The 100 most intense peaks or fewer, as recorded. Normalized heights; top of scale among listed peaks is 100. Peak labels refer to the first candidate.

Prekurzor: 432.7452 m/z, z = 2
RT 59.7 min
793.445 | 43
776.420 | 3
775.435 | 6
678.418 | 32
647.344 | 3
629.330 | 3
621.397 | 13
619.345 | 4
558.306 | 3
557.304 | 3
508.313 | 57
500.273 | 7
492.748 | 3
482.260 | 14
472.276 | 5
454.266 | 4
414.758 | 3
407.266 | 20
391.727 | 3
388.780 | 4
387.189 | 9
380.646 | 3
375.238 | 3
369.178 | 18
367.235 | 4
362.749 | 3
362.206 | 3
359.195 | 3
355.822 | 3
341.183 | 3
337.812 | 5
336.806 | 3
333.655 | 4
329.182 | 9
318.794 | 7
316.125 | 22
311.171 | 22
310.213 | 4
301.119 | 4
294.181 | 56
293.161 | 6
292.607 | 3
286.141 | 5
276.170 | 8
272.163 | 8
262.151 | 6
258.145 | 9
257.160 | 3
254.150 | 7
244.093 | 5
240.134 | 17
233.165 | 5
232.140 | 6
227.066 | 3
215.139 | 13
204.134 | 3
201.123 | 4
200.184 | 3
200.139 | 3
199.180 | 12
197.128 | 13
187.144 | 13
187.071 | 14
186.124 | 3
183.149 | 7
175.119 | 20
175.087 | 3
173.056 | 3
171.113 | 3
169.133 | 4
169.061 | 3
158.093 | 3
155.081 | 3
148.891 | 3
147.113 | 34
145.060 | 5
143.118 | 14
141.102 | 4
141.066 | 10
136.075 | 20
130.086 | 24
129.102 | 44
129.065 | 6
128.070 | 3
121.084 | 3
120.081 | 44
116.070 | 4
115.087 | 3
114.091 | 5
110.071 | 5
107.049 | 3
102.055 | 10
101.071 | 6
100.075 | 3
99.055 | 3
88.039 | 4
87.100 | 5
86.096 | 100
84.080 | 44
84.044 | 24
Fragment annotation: 84.080 (immonium K-NH3), 86.096 (immonium L/I), 87.100 (immonium L/I 13C), 120.081 (immonium F), 121.084 (immonium F 13C), 129.102 (y1-H2O), 130.086 (y1-NH3), 143.118 (int. GI-CO), 145.060 (int. N[Deamidated]G-CO), 147.113 (y1), 169.061 (b2-H2O), 171.113 (int. GI), 173.056 (int. N[Deamidated]G), 187.071 (b2), 187.144 (int. IT-CO), 197.128 (int. IT-H2O), 215.139 (int. IT), 227.066 (b3-NH3), 244.093 (b3), 254.150 (int. GIT-H2O), 272.163 (int. GIT), 276.170 (y2-H2O), 286.141 (int. N[Deamidated]GI), 294.181 (y2), 362.206 (int. TLF), 387.189 (int. N[Deamidated]GIT), 407.266 (y3), 508.313 (y4), 621.397 (y5), 678.418 (y6), 775.435 (y7-H2O), 776.420 (y7-NH3), 793.445 (y7)
Suggested sequence: AN[Deamidated]GITLFK
How sure: 99%
Other candidates: n/a
Modifications: deamidation on N2 | Molecular formula: C40H65N9O12 | Theoretical neutral mass: 863.4753 Da | Intensity explained: 61% | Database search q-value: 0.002 | Organism: Pisum sativum | Observed mass: 863.476 Da | Order taken from the database: none

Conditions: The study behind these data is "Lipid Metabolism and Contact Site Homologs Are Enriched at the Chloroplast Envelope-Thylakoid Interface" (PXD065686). The sample under study is from Lathyrus oleraceus. The sample: material: chloroplast membrane fraction; extract: sucrose gradient membrane fraction, in-gel tryptic digest. Protein cleavage by trypsin. Instrument used: Orbitrap Eclipse.